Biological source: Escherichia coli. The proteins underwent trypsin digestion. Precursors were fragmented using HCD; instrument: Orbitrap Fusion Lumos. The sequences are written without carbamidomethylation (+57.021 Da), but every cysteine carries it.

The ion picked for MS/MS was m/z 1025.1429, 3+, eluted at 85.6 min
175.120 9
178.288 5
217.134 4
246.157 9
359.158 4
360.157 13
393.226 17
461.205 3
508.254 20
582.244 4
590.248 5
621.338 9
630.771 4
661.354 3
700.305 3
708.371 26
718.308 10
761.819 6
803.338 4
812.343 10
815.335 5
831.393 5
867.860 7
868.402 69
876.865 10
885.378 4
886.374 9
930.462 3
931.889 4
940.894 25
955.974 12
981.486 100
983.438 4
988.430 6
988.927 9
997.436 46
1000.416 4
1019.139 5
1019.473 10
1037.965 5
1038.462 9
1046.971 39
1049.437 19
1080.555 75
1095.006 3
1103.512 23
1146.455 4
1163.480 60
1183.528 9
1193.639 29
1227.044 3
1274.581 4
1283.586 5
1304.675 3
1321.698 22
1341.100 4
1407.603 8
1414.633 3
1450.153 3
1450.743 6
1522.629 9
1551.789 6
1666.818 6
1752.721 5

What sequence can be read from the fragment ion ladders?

A precursor at m/z 1025.1429 with charge 3+ means a neutral mass of 3072.407 Da.

Reading the y ions from the C-terminus, with water plus a proton (19.018) as the start:
y1 175.120: +156.102 = R
y2 246.157: +71.037 = A
y3 393.226: +147.069 = F
y4 508.254: +115.028 = D
y5 621.338: +113.084 = L/I
y6 708.371: +87.033 = S
y7 868.402: +160.031 = C(+57.02)
y8 981.486: +113.084 = L/I
y9 1080.555: +99.069 = V
y10 1193.639: +113.084 = L/I
y11 1321.698: +128.059 = Q
y12 1450.743: +129.045 = E
y13 1551.789: +101.046 = T
y14 1666.818: +115.029 = D
End of the y ladder to MH+: 1406.60 = a stretch of undetermined residues

b series (read from the N-terminus; start 1.007, a proton):
b(n) 700.305: +699.298 = a stretch of undetermined residues
b(n) 815.335: +115.030 = D
b(n) 886.374: +71.039 = A
b(n) 1049.437: +163.063 = Y
b(n) 1163.480: +114.043 = N
b(n) 1407.603: +244.123 = a gap that could be F + P, or L/I + M
b(n) 1522.629: +115.026 = D
b(n) 1752.721: +230.092 = a gap that could be E + T, or M + V

Reading, N- to C-terminus: [gap 699.298]DAYN[gap 244.123]DTEQLVLCSLDFAR (unresolved stretches are given as masses). Leu and Ile weigh the same, so both are written L.

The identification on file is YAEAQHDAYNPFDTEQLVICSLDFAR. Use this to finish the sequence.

The gap of 699.298 is YAEAQH, calculated 699.298.
The gap of 244.123 is PF, calculated 244.121.
Whole peptide: calculated 3072.392 Da, measured 3072.407.

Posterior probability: 0.99
Ions assigned:
ion	m/z
y1	175.120
y2	246.157
y3	393.226
y4	508.254
y5	621.338
y6	708.371
y7	868.402
y8	981.486
y9	1080.555
y10	1193.639
y11	1321.698
y11++	661.354
y12	1450.743
y13	1551.789
y14	1666.818
y16++	955.974
b6	700.305
b7	815.335
b8	886.374
b9	1049.437
b10	1163.480
b10++	582.244
b11++	630.771
b12	1407.603
b13	1522.629
b13++	761.819
b14++	812.343
b15	1752.721
b15++	876.865
b16++	940.894
b17++	997.436
b18++	1046.971
b19++	1103.512
b20++	1183.528
b21++	1227.044
b22++	1283.586
b23++	1341.100
b24++	1414.633
b25++	1450.153
y11-NH3	1304.675
b10-NH3	1146.455
b14-H2O++	803.338
b15-H2O++	867.860
b16-H2O++	931.889
b17-H2O++	988.430
b17-NH3++	988.927
b18-H2O++	1037.965
b18-NH3++	1038.462
b19-NH3++	1095.006
b22-H2O++	1274.581
precursor-H2O+++	1019.139
precursor-NH3+++	1019.473
int. TEQ	359.158
int. PFD	360.157
int. PFDT	461.205
int. PFDTE	590.248
int. PFDTEQ	718.308